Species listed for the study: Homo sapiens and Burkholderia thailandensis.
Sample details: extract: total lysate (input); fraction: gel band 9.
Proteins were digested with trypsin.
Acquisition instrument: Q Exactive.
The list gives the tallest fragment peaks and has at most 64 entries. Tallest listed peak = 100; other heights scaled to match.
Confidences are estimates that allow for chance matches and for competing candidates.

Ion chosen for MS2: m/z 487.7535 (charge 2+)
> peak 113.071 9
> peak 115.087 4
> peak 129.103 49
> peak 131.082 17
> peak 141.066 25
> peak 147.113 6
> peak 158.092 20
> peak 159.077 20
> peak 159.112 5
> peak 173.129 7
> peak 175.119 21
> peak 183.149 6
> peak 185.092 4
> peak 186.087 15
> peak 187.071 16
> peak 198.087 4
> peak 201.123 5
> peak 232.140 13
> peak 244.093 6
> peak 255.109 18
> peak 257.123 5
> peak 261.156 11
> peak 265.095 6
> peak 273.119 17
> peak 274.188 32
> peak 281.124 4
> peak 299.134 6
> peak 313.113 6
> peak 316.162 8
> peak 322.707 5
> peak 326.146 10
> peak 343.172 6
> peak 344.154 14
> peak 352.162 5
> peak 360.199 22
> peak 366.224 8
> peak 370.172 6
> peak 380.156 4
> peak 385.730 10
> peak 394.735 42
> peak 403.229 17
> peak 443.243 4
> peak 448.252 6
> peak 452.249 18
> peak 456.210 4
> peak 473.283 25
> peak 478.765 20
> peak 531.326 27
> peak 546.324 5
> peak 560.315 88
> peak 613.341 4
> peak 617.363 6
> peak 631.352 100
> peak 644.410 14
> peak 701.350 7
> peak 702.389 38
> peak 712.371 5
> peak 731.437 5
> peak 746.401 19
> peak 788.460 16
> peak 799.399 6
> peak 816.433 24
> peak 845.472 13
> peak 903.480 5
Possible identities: {"GTNAASIQGR": 0.99}
Mods: none; Chemical formula: C38H67N15O15; Explained intensity: 54%; Backbone bonds with an ion: 8 of 9; Protein: Gram-negative porin family protein (C7S16_4440, A0AAW9CL64); Residues: 232-241; Neutral mass: 973.492 Da; Order taken from the database: G1-T2
Identified fragments: a2 = 131.082; b2-H2O = 141.066; y1-NH3 = 158.092; b2 = 159.077; internal SI-CO = 173.129; y1 = 175.119; internal NA = 186.087; internal SI = 201.123; y2 = 232.140; b3-H2O = 255.109; internal NAA = 257.123; b3 = 273.119; a4 = 316.162; b4-H2O = 326.146; y3-NH3 = 343.172; b4 = 344.154; y3 = 360.199; y4 = 473.283; y5 = 560.315; y6-H2O = 613.341; y6 = 631.352; y7 = 702.389; y8-NH3 = 799.399; y8 = 816.433